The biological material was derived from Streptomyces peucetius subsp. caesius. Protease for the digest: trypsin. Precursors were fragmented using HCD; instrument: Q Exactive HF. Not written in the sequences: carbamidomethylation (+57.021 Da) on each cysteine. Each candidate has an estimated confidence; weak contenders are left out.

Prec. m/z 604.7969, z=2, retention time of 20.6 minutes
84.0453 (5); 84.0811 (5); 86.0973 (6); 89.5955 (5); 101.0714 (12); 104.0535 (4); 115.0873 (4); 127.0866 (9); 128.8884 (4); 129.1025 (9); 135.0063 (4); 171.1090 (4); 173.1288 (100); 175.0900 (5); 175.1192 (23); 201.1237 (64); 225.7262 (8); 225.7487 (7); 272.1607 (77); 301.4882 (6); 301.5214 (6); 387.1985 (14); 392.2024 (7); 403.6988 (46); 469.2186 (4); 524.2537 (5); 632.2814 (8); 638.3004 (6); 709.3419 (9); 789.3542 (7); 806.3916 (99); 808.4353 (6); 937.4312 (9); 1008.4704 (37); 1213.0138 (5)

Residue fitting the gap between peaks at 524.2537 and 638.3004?
Difference 114.0467, in line with asparagine (N) (residue mass 114.0429).

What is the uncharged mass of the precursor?
(m/z − 1.00728) × 2 = 1207.579 Da.

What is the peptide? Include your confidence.
1) TVAMPANHPDR 99%

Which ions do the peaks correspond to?
173.1288 = a2, 806.3916 = y7, 272.1607 = b3, 201.1237 = b2, 403.6988 = y7++, 1008.4704 = y9, 175.1192 = y1, 387.1985 = y3, 937.4312 = y8, 709.3419 = y6, 632.2814 = int PANHPD, 638.3004 = y5, 524.2537 = y4, 469.2186 = y8++, 104.0535 = immonium M

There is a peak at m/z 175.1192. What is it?
You are looking at y1 at m/z 175.1192, which corresponds to the last residue (R), charge 1+.

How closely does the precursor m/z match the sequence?
Against the calculated m/z of 604.7957, the error is +2.0 ppm.

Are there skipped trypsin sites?
Zero missed sites.

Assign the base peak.
The signal at m/z 173.1288 is annotated a2: the first 2 residues (TV), charge 1+, minus CO.